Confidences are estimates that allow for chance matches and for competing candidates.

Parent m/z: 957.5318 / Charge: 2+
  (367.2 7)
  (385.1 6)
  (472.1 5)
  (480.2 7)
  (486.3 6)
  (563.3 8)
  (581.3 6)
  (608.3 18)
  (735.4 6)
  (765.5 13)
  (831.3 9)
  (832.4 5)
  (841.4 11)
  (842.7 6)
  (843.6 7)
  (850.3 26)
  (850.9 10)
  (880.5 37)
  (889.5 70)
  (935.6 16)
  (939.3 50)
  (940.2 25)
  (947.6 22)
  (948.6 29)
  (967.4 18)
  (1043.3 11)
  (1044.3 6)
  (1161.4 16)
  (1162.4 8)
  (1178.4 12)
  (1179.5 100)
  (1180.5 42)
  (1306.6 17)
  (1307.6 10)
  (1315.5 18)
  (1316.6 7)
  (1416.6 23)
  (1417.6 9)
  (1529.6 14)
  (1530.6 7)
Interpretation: TIGILTK[+8.0142]PDLMDR[+10.0083]GTEK[+8.0142] (confident, 99%)
Mods: a heavy SILAC label on K7, a heavy SILAC label on R13 and a heavy SILAC label on K17 | Formula: C63[13C]18H142N14[15N]8O27S | Theoretical neutral mass: 1913.0502 Da | Mass error: -0.6 ppm | Intensity explained: 60% | Taxon: Homo sapiens
Marked peaks: y5 608.3, y8 967.4, y10 1179.5, y11 1315.5, y12 1416.6, y15^2+ 850.3, b7 735.4, b8 832.4, b12 1306.6, b16^2+ 880.5, y10-18 1161.4, y15-18^2+ 841.4, b4-18 367.2, b5-18 480.2, y13^2+ or b14^2+ 765.5, y13 or b14 1529.6, parent-18^2+ 948.6, y10 M+1 1180.5, b12 M+1 1307.6, y11 M+1 1316.6, y12 M+1 1417.6

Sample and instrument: Taxonomy: Homo sapiens. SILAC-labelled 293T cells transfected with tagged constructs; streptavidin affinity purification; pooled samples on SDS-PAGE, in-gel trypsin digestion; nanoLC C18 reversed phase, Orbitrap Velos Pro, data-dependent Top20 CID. Sample details: strain: 293T; material: cell lysate; extract: streptavidin affinity purification. Digestion: trypsin. Analysis was carried out on LTQ Orbitrap Velos. The fragment scans are low resolution (about ±0.5 m/z).